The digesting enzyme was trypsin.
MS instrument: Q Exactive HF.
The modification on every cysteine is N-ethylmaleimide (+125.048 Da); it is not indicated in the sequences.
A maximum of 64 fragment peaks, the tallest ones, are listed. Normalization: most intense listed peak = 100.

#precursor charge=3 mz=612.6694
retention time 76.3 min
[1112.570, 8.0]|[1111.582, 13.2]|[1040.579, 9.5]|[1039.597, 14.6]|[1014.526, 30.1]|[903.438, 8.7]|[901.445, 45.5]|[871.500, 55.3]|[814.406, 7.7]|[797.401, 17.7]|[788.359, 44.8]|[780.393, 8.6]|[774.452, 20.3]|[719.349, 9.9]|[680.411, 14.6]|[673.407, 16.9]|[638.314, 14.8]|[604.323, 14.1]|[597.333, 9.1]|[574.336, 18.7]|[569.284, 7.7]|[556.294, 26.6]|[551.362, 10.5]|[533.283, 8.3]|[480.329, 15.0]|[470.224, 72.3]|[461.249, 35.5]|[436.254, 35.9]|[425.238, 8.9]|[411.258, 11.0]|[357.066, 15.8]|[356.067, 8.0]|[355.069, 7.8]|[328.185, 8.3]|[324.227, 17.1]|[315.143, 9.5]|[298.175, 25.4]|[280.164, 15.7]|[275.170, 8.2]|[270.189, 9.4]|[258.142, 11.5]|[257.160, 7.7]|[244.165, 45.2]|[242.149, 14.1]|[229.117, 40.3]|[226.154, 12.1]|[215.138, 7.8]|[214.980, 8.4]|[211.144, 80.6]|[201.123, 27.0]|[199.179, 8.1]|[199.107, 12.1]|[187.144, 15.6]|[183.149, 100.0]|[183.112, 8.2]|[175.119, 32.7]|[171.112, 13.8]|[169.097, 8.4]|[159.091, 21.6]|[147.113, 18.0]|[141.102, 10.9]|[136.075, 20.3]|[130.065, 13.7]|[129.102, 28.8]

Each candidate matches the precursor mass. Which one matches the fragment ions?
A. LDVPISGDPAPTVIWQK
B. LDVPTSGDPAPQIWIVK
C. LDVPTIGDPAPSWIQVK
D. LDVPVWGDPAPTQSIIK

A, namely LDVPISGDPAPTVIWQK.

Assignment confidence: almost certain
Peak identities: 147.113 y1; 275.170 y2; 461.249 y3; 574.336 y4; 673.407 y5; 774.452 y6; 871.500 y7; 436.254 y7^2+; 1039.597 y9; 229.117 b2; 328.185 b3; 425.238 b4; 797.401 b8; 129.102 y1-H2O; 257.160 y2-H2O; 258.142 y2-NH3; 201.123 a2; 280.164 int. PIS-H2O; 298.175 int. PIS; 411.258 int. PTVI; 470.224 int. PISGD; 159.091 W immonium